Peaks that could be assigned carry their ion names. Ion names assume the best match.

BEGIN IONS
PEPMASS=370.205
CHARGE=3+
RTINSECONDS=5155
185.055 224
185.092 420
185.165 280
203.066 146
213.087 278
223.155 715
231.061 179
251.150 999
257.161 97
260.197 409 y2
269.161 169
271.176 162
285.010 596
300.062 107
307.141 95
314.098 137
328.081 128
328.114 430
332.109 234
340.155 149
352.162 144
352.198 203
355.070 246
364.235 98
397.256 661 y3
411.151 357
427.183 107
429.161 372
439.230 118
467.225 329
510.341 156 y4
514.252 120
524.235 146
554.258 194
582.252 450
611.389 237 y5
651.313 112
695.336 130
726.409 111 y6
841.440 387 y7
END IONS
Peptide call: GLPDDTIHLK 0.99
Chemical formula: C49H81N13O16; Share of listed intensity explained: 18%; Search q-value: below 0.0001; Source protein: Glutamate synthase [NADPH] large chain (gltB, Q8KFC6); Protein positions: 1296-1305; Species: Chlorobaculum tepidum; Measured neutral mass: 1107.593 Da

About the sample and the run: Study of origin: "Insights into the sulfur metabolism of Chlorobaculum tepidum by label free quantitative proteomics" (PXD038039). organism=Chlorobaculum tepidum TLS. Sample details: material: whole cell lysate; time: 40 hours post incubation. Enzyme used for proteolysis: trypsin. Fragmentation used: HCD.